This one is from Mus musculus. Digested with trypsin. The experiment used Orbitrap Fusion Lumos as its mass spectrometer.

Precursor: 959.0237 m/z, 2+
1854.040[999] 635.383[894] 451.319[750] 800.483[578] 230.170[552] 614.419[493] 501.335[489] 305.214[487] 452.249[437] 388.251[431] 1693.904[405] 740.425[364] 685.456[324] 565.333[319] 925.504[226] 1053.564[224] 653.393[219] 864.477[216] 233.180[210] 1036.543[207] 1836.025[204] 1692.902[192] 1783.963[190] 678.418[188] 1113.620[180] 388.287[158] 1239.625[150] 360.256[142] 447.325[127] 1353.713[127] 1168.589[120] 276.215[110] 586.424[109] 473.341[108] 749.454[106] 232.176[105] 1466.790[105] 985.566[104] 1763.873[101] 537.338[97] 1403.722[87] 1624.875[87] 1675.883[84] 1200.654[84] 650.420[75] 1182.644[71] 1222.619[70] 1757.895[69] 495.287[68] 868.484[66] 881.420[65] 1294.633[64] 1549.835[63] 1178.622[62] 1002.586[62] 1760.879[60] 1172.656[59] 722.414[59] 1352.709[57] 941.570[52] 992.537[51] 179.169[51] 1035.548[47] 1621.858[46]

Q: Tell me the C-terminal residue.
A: K = lysine.

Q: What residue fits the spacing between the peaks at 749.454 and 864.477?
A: Gap 115.023: aspartate (D), residue mass 115.027.

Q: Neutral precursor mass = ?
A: 1916.033 Da, calculated as (m/z − 1.00728) × 2.

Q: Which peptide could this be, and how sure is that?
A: [+304.2071]-M[+15.9949]LLADQGQSW[+15.9949]K[+304.2071]
Posterior probability: 0.90

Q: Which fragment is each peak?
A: 305.214 -> tag ion, 451.319 -> y1, 452.249 -> b1, 501.335 -> b2-CH4SO, 537.338 -> a2, 565.333 -> b2, 614.419 -> b3-CH4SO, 635.383 -> y2-H2O, 650.420 -> a3, 653.393 -> y2, 678.418 -> b3, 685.456 -> b4-CH4SO, 722.414 -> y3-H2O, 740.425 -> y3, 749.454 -> b4, 800.483 -> b5-CH4SO, 864.477 -> b5, 868.484 -> y4, 925.504 -> y5, 985.566 -> b7-CH4SO, 992.537 -> b6, 1035.548 -> y6-H2O, 1036.543 -> y6-NH3, 1053.564 -> y6, 1113.620 -> b8-CH4SO, 1168.589 -> y7, 1200.654 -> b9-CH4SO, 1239.625 -> y8, 1352.709 -> y9

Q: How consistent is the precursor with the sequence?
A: Against the calculated m/z of 959.0234, the error is +0.3 ppm.

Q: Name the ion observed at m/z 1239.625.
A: The ion y8 gives the peak at m/z 1239.625; it corresponds to the last 8 residues (ADQGQSWK), charge 1+.